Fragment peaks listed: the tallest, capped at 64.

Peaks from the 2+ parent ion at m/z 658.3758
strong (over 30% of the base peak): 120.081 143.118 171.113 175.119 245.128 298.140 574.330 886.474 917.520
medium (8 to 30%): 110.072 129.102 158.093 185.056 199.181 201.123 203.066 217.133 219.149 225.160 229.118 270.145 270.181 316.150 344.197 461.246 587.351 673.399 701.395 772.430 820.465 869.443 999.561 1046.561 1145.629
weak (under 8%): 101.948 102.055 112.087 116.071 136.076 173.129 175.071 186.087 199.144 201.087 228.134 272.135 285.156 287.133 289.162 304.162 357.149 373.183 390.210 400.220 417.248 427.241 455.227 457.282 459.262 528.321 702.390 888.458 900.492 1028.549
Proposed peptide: AVVEPFVIATNR 90%
Formula: C60H98N16O17
Cleavages seen: 10 of 11
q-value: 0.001
Stretches of unproven order: A1-V2
Peak annotations: 102.06 [imm(E)] | 112.09 [imm(R-NH3)] | 120.08 [imm(F)] | 143.12 [a2] | 158.09 [y1-NH3] | 171.11 [b2] | 175.12 [y1] | 199.14 [int VV] | 201.12 [int VE-CO] | 217.13 [int PF-CO] | 229.12 [int VE] | 245.13 [int PF] | 270.18 [b3] | 272.14 [y2-NH3] | 287.13 [int ATN] | 289.16 [y2] | 344.20 [int PFV] | 373.18 [y3-NH3] | 390.21 [y3] | 400.22 [int IATN] | 457.28 [int PFVI] | 459.26 [y8++] | 461.25 [y4] | 528.32 [int PFVIA] | 574.33 [y5] | 673.40 [y6] | 820.47 [y7] | 900.49 [y8-NH3] | 917.52 [y8] | 1028.55 [y9-H2O] | 1046.56 [y9] | 1145.63 [y10]

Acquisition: The sample was digested using trypsin. Note that fragmentation was by HCD.